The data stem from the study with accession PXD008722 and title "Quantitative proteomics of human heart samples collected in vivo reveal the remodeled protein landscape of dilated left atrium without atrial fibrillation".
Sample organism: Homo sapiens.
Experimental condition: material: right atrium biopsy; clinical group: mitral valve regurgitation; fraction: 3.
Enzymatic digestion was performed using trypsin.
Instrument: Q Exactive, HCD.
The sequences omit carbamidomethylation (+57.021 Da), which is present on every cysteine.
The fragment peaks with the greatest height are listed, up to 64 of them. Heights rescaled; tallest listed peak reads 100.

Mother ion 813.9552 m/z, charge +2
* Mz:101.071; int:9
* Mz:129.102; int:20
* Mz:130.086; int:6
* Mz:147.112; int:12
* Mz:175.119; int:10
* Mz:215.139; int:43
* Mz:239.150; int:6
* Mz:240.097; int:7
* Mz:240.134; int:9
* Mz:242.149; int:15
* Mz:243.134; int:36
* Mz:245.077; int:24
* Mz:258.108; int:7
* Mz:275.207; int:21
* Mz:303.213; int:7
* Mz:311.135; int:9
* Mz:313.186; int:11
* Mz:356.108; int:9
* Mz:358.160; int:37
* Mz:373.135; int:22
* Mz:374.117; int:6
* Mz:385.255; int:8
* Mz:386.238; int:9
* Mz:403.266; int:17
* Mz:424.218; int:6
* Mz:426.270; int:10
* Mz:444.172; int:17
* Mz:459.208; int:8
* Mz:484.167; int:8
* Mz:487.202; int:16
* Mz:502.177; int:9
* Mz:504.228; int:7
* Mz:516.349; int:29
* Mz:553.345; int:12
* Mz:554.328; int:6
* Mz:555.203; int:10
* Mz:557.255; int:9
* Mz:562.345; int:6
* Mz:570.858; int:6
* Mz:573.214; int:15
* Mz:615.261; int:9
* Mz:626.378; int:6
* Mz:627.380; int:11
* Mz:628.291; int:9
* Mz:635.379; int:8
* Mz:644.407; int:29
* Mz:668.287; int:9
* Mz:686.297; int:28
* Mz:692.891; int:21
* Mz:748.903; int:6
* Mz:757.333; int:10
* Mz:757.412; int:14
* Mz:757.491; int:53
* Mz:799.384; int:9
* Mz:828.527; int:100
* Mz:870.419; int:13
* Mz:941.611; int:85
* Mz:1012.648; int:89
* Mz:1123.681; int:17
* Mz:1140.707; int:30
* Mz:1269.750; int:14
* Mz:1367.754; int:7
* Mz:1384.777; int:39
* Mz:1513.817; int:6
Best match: IEDEQALAIQLQKK [0.99]
Modifications: none; Mass error: -1.8 ppm; Intensity explained: 88%; Cleavages seen: 13 of 13; Protein: Myosin-4 (MYH4, Q9Y623); Order taken from the database: none
Fragment assignments:
147.112  y1
275.207  y2
403.266  y3
516.349  y4
644.407  y5
757.491  y6
828.527  y7
941.611  y8
1012.648  y9
1140.707  y10
570.858  y10^2
1269.750  y11
635.379  y11^2
1384.777  y12
692.891  y12^2
1513.817  y13
757.412  y13^2
243.134  b2
358.160  b3
487.202  b4
615.261  b5
686.297  b6
799.384  b7
870.419  b8
129.102  y1-18
130.086  y1-17
385.255  y3-18
386.238  y3-17
627.380  y5-17
1123.681  y10-17
562.345  y10-17^2
626.378  y11-18^2
1367.754  y12-17
748.903  y13-17^2
668.287  b6-18
215.139  a2
459.208  a4
240.097  EQ-18 internal
242.149  IQ internal
245.077  ED internal
258.108  EQ internal
313.186  QAL internal
356.108  EDE-18 internal
373.135  DEQ internal
374.117  EDE internal
426.270  LAIQ internal
444.172  DEQA internal
502.177  EDEQ internal
101.071  immonium Q